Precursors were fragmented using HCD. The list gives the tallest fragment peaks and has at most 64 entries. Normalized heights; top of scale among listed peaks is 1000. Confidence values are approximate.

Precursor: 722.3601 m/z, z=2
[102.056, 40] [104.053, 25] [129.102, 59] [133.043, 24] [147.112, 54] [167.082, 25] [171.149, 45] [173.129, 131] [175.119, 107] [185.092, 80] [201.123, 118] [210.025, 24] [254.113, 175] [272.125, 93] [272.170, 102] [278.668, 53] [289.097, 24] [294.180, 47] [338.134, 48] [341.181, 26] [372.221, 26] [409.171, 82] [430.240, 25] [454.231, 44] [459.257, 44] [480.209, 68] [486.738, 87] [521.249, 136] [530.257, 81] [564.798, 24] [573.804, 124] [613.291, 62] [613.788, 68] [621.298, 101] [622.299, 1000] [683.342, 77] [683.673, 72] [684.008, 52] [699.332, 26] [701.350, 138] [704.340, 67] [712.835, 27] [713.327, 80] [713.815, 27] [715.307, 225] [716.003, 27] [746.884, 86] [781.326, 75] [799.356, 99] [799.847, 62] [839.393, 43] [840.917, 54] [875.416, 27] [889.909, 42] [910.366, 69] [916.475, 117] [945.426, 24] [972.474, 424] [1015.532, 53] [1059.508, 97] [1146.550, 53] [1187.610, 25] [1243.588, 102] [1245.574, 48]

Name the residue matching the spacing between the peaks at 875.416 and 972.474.
gap=97.058; residue=proline (P); residue mass=97.053

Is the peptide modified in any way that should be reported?
No modifications to list.

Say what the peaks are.
175.119 [y1], 430.240 [y4], 701.350 [y7], 875.416 [y9], 972.474 [y10], 486.738 [y10++], 1059.508 [y11], 530.257 [y11++], 1146.550 [y12], 1243.588 [y13], 622.299 [y13++], 201.123 [b2], 683.342 [y7-H2O], 521.249 [y11-H2O++], 613.291 [y13-H2O++], 613.788 [y13-NH3++], 454.231 [b5-H2O], 173.129 [a2], 167.082 [internal PS-H2O], 185.092 [internal PS], 254.113 [internal PSS-H2O], 272.125 [internal PSS]

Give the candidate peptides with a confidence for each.
SLPSSPSSPSSPASR, very high, 99%

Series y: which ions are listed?
y1, y4, y7, y9, y10, y11, y12 and y13.

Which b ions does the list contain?
b2.